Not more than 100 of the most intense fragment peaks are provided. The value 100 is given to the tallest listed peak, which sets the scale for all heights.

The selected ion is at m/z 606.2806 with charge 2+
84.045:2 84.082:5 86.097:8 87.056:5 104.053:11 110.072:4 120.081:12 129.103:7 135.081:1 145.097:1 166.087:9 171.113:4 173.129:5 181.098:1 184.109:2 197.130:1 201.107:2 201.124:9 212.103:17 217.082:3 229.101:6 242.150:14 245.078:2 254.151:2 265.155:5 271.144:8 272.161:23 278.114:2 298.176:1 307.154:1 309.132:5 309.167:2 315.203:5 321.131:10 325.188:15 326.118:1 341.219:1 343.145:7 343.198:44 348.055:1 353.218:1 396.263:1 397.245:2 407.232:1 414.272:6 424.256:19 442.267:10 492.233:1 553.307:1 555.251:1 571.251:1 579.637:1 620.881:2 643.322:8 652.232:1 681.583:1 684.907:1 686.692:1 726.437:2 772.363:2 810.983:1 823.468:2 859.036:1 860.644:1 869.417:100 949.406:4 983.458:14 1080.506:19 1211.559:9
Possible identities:
- MPNPEGRYTF | 0.99
Molecular formula: C54H78N14O16S
Calculated monoisotopic mass: 1210.5441 Da
Mass error: +2.1 ppm
Backbone bonds with an ion: 6 of 9
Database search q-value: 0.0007
From protein: Receptor tyrosine-protein kinase erbB-2 (ERBB2, P04626)
Residues: 282-291
Fragment assignments:
mz,ion
84.045,immonium E-H2O
87.056,immonium N
104.053,immonium M
120.081,immonium F
166.087,y1
184.109,internal-PN-CO
201.107,a2
212.103,internal-PN
229.101,b2
326.118,b3-NH3
343.145,b3
492.233,y8^2
643.322,y5
772.363,y6
869.417,y7
983.458,y8
1080.506,y9
1211.559,parent

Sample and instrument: Sample source (organism): Homo sapiens. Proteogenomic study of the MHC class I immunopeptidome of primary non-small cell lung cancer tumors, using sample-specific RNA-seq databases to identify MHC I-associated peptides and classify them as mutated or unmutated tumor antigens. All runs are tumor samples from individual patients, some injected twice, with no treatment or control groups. Conditions of this sample: material: lung tumor tissue; clinical group: non-small cell lung carcinoma; extract: MHC class I immunoprecipitation (W6/32), eluted peptides. The peptides went into the measurement without being digested by a protease. The mass spectrometer used for acquisition was orbitrap.